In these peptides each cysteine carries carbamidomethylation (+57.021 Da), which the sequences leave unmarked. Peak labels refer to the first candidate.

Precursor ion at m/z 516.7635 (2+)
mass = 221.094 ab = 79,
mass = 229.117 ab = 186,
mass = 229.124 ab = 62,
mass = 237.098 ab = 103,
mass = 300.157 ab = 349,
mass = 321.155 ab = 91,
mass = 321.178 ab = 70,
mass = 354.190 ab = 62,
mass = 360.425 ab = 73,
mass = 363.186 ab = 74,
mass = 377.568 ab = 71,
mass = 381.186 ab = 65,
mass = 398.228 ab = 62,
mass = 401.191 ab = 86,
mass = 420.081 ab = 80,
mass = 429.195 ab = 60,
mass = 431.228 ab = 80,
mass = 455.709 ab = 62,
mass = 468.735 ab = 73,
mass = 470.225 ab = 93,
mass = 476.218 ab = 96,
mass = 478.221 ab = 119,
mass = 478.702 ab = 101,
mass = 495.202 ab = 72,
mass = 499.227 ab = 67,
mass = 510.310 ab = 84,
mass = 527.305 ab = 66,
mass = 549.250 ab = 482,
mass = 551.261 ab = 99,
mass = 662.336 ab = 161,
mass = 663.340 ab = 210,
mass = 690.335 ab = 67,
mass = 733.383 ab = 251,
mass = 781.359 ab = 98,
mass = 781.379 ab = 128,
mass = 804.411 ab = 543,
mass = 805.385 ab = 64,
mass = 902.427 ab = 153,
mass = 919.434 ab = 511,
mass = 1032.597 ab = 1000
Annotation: 363.19 = y3; 478.22 = y4; 549.25 = y5; 662.34 = y6; 733.38 = y7; 804.41 = y8; 919.43 = y9; 229.12 = b2; 300.16 = b3; 902.43 = y9-NH3; 781.38 = b8-H2O; 429.20 = int IADE
Matches:
* IDAAIADESK (99%)
Chemical formula: C43H73N11O18 | Calculated mass: 1031.5135 Da | Precursor mass error: -1.0 ppm | Cleavages seen: 7 of 9 | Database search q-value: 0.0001 | Observed mass: 1031.512 Da | Residues the ladder does not order: E8-K10

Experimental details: The biological source of the sample is Brucella abortus. Sample conditions: material: cell lysate; extract: Strep-tag affinity pull-down of MpcA (MagStrep XT beads). The proteins were cleaved with trypsin. Measured on timsTOF Pro.